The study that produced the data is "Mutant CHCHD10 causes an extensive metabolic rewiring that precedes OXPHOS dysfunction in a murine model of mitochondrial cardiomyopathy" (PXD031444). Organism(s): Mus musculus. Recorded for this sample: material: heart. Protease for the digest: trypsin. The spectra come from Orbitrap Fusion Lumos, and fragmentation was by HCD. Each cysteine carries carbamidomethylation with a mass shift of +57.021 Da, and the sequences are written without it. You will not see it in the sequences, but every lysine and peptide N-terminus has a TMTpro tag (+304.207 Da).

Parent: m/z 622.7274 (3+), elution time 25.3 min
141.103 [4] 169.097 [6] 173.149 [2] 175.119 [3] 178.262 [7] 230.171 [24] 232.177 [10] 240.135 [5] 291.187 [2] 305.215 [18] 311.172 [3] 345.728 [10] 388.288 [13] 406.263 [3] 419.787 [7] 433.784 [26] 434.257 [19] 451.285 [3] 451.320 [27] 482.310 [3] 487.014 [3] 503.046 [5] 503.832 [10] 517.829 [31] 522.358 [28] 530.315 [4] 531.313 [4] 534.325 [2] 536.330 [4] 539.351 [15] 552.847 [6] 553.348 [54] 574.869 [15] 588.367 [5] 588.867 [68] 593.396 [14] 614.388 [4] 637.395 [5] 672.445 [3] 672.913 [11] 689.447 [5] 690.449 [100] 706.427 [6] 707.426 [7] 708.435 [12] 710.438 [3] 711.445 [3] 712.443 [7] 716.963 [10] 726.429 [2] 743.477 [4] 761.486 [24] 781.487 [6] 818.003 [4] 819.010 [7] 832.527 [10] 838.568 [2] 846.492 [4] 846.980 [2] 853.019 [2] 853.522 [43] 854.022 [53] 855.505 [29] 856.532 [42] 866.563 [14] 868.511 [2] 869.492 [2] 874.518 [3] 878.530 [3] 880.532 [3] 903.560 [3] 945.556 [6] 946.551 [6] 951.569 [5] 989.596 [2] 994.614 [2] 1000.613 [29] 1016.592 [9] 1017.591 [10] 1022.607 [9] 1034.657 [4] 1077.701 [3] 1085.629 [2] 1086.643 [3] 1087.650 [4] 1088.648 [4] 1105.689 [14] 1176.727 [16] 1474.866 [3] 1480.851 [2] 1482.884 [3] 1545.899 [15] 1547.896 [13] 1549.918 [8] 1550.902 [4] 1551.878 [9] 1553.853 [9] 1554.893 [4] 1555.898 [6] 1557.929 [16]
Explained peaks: 451.320: y1, 522.358: y2, 593.396: y3, 690.449: y4, 345.728: y4^2, 761.486: y5, 832.527: y6, 903.560: y7, 1000.613: y8, 716.963: y9^2, 434.257: b1, 866.563: b2, 433.784: b2^2, 482.310: b3^2, 1034.657: b4, 517.829: b4^2, 1105.689: b5, 553.348: b5^2, 1176.727: b6, 588.867: b6^2, 637.395: b7^2, 672.913: b8^2, 708.435: b9^2, 406.263: a1, 838.568: a2, 1077.701: a5, 141.103: internal-PA-CO, 169.097: internal-PA, 240.135: internal-PAA, 311.172: internal-PAAA, 305.215: intact tag
Peptide candidates:
  EKPAAAPAAK	confident, 99%
Mods: only the fixed ones
Molecular formula: C66[13C]21H147N15[15N]6O22
Calculated monoisotopic mass: 1865.1556 Da
Mass error: +2.5 ppm
Matched intensity: 51%
Bond coverage: 9 of 9
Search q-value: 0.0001
Source protein: Titin (Ttn, A2ASS6)
Position in protein: 9325-9334
Organism: Mus musculus
Neutral mass: 1865.160 Da
Residues the ladder does not order: none